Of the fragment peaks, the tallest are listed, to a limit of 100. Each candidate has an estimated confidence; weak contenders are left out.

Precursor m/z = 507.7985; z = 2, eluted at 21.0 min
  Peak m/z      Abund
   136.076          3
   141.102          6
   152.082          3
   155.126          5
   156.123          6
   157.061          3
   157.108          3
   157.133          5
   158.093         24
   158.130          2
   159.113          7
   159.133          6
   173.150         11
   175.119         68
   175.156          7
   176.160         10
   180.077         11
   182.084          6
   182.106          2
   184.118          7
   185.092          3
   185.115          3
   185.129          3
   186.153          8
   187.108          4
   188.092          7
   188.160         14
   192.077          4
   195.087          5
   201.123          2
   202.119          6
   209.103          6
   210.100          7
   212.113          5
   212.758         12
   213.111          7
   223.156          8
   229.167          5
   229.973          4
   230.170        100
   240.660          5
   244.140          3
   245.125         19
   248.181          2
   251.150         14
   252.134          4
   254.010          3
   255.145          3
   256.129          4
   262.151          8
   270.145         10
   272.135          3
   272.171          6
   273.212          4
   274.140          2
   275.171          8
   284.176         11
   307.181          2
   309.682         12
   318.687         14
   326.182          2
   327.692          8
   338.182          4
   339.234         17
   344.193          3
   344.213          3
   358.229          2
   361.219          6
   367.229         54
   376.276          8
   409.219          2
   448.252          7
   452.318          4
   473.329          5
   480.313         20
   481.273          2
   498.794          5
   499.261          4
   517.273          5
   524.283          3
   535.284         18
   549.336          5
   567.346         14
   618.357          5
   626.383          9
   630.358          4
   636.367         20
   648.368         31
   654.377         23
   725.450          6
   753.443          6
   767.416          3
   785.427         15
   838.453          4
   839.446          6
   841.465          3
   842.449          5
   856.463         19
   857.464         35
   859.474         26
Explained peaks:
mz,ion
157.108,y1-H2O
158.093,y1-NH3
175.119,y1
230.170,tag ion
244.140,y2-H2O
245.125,y2-NH3
256.129,internal-SSV-H2O
262.151,y2
274.140,internal-SSV
318.687,b4-H2O++
327.692,b4++
339.234,a1
344.193,y3-NH3
361.219,y3
367.229,b1
448.252,y4
452.318,a2
480.313,b2
498.794,p-H2O++
517.273,y5-H2O
535.284,y5
549.336,b3-H2O
567.346,b3
626.383,a4
630.358,y6-H2O
636.367,b4-H2O
648.368,y6
654.377,b4
725.450,a5
753.443,b5
Best match: [TMT6plex]-HLSSVSR (confidence 0.99)
Mods: a TMT 6/10/11-plex tag on the N-terminus
Formula: C40[13C]4H76N13[15N]O13
Error: +0.4 ppm
Backbone bonds with an ion: 6 of 6
Protein: Cytochrome b-c1 complex subunit 1, mitochondrial (Uqcrc1, Q9CZ13)
Protein's organism: Mus musculus

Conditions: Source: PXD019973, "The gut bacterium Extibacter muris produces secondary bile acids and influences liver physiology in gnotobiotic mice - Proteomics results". Sample species: Mus musculus. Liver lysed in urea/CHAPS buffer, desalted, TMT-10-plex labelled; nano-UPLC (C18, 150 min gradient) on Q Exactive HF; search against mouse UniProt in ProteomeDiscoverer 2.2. Sample conditions: material: liver. The protein sample was treated with trypsin for digestion. The peptides were measured on Q Exactive HF.